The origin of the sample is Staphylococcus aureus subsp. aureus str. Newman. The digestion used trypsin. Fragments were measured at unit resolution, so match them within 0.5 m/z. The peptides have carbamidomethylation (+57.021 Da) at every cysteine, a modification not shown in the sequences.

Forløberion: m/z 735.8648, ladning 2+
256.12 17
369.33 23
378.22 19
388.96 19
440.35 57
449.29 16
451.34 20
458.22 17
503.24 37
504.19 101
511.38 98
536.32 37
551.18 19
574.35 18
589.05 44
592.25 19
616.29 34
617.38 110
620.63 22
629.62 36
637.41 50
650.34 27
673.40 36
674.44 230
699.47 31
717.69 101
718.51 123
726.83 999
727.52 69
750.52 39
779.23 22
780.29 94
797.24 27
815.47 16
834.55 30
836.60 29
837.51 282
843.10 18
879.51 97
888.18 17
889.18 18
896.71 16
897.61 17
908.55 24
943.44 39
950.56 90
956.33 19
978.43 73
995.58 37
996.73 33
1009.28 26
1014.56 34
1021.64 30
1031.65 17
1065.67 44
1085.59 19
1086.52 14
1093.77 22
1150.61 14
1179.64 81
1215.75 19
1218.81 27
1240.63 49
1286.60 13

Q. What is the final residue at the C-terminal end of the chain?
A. Arginine [R].

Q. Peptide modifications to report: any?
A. Yes, the peptide carries a heavy SILAC label on R12.

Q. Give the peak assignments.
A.
mz,ion
369.33,y3 +LAR(+10.01)
440.35,y4 +A
511.38,y5 +A
674.44,y6 +Y
837.51,y7 +Y
950.56,y8 +L
1065.67,y9 +D
1179.64,y10 +N
503.24,b4-H2O
504.19,b4-NH3
616.29,b5-H2O
617.38,b5-NH3
780.29,b6-NH3
943.44,b7-NH3
1014.56,b8-NH3
378.22,a3
726.83,p-H2O^2+

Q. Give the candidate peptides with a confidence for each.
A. QYNDLYYAALAR(+10.01) (secure)